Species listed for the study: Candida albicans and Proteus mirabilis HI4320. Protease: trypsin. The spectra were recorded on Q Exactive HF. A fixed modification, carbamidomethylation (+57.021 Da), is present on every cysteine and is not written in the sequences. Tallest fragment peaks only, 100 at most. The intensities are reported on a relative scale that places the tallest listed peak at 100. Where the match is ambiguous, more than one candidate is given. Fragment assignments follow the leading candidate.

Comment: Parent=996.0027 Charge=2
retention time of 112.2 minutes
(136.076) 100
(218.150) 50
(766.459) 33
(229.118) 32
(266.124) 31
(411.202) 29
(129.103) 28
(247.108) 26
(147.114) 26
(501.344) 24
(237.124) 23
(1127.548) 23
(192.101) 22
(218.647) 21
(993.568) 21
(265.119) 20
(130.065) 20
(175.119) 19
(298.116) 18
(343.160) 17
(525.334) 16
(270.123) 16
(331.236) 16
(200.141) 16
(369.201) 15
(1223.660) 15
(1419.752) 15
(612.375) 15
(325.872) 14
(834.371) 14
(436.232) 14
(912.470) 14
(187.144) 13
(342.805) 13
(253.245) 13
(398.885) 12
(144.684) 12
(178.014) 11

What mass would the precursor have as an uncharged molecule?
In daltons, 1989.991, from (m/z − 1.00728) × 2.

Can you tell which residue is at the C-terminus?
It is lysine (K).

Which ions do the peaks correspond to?
mz,ion
129.10,y1-H2O
147.11,y1
200.14,y2-H2O
218.15,y2
270.12,a2
298.12,b2
331.24,y3
343.16,int(LDN)
411.20,b3
436.23,int(AVHQ)
501.34,y5
612.38,y6-NH3
766.46,y7
993.57,y10
1223.66,y12

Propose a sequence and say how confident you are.
[Gln->pyro-Glu]-QWLDNQTEGAVHQGIIAK 0.99

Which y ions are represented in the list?
y1, y2, y3, y5, y7, y10 and y12.

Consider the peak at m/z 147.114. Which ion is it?
The m/z 147.114 peak is y1, meaning the last residue (K), charge 1+.